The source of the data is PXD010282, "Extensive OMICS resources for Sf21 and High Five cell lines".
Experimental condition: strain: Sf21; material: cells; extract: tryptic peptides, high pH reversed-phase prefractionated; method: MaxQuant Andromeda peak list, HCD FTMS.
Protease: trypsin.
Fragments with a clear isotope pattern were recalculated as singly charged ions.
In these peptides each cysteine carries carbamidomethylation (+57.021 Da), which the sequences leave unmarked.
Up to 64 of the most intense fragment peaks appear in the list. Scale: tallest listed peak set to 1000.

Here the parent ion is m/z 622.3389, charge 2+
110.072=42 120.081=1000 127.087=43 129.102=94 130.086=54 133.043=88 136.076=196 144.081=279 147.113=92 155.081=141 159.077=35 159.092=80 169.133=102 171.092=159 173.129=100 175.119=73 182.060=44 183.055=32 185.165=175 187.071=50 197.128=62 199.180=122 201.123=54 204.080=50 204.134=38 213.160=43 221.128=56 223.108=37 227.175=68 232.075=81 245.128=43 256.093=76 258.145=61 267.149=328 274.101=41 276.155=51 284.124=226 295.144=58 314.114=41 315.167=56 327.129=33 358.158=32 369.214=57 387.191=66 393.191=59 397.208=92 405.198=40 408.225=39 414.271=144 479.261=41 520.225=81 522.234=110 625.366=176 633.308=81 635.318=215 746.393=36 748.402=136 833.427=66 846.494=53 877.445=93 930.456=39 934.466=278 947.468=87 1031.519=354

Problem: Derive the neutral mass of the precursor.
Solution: The expression (m/z − 1.00728) × 2 evaluates to 1242.663 Da.

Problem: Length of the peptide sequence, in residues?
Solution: The peptide has 11 residues.

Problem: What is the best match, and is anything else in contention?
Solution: {"VLPGEIIEMSR": 0.99}

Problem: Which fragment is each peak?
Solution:
ion	m/z
y9	1031.52
y8	934.47
int PGE	284.12
y5	635.32
a2	185.17
y6	748.40
y4	522.23
y7	877.45
int LPGE	397.21
y1	175.12
y3	393.19
y2-NH3	245.13
b2	213.16

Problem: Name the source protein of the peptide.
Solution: Amidophosphoribosyltransferase (LOC118262525, A0A9R0EY68, Spodoptera frugiperda), residues 324 to 334; the same sequence is also encoded elsewhere (other genes: 2).

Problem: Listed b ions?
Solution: b2.

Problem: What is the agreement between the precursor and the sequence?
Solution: Calc. m/z 622.3394, error -0.8 ppm.

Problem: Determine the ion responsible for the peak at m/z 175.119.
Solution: The ion at m/z 175.119 is y1, corresponding to the last residue (R), charge 1+.